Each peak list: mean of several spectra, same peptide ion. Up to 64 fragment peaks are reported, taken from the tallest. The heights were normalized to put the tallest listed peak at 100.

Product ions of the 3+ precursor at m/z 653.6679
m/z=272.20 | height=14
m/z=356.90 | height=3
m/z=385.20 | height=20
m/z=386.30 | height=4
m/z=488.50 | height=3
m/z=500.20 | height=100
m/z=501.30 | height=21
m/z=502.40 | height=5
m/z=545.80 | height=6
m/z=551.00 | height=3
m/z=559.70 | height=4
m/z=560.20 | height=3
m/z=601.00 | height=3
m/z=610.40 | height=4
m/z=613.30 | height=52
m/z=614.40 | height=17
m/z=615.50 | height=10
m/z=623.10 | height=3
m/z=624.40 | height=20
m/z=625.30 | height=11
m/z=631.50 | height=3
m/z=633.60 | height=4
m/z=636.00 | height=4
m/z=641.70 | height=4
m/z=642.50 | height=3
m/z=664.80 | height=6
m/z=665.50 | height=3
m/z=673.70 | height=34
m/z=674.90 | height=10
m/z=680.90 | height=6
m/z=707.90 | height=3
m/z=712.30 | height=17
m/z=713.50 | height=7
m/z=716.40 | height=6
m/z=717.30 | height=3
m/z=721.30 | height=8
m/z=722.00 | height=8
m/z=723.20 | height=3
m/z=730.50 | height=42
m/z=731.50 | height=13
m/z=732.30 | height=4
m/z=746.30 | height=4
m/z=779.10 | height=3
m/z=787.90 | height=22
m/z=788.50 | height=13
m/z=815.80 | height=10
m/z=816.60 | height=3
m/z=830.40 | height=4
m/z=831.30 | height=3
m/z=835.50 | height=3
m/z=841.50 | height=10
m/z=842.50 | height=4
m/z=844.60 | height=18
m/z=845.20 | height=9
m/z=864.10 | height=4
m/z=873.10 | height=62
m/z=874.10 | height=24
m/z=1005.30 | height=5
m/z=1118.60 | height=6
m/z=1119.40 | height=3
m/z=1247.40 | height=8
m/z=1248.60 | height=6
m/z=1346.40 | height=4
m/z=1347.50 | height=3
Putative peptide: TLDWDDKMLEVLDIPR (99%)
Modifications: none
Intensity explained: 70%
Interpreted peaks: {"272.20": "y2", "385.20": "y3", "500.20": "y4", "613.30": "y5", "712.30": "y6", "841.50": "y7", "815.80": "y13²⁺", "873.10": "y14²⁺", "746.30": "b6", "1005.30": "b8", "1118.60": "b9", "559.70": "b9²⁺", "1247.40": "b10", "624.40": "b10²⁺", "1346.40": "b11", "673.70": "b11²⁺", "730.50": "b12²⁺", "787.90": "b13²⁺", "844.60": "b14²⁺", "386.30": "y3 M+1", "501.30": "y4 M+1", "614.40": "y5 M+1", "842.50": "y7 M+1", "1119.40": "b9 M+1", "1248.60": "b10 M+1", "1347.50": "b11 M+1"}

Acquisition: The sample was obtained from Escherichia coli. The peptide ions were fragmented by CID. Expect fragment mass errors of up to 0.5 m/z.